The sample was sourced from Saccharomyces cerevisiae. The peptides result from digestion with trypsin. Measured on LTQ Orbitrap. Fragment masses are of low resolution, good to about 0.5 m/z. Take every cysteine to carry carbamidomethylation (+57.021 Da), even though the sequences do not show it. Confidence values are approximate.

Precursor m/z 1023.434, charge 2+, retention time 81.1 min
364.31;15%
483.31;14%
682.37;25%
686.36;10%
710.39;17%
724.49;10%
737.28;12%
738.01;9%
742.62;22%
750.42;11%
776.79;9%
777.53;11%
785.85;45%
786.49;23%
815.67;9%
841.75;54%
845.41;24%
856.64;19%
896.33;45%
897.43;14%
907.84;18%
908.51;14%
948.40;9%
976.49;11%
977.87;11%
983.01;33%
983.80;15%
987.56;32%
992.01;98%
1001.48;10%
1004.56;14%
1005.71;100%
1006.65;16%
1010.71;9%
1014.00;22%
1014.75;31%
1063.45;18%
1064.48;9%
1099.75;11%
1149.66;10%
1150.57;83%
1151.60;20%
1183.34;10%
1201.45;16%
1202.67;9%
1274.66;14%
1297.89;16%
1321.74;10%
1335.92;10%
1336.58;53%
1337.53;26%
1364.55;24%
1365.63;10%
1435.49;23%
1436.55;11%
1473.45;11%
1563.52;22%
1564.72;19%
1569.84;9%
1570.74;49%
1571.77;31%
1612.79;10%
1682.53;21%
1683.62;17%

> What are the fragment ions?
483.31: y4; 682.37: y6; 710.39: b6; 737.28: y12++; 785.85: y13++; 845.41: y7; 896.33: b7; 897.43: b7 M+1; 907.84: y15++; 976.49: y8; 1014.75: p-H2O++; 1063.45: y9; 1064.48: y9 M+1; 1150.57: y10; 1151.60: y10 M+1; 1183.34: b10-H2O; 1201.45: b10; 1336.58: y11; 1337.53: y11 M+1; 1364.55: b11; 1365.63: b11 M+1; 1435.49: b12; 1436.55: b12 M+1; 1563.52: b13; 1570.74: y13; 1571.77: y13 M+1

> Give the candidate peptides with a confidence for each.
ACDEPHWSSMYAQLCGK[Label:13C(6)] (confidence 99%)

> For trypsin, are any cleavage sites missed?
None were missed.

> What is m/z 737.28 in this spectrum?
m/z 737.28 corresponds to y12++, i.e. the last 12 residues (HWSSMYAQLCGK), charge 2+.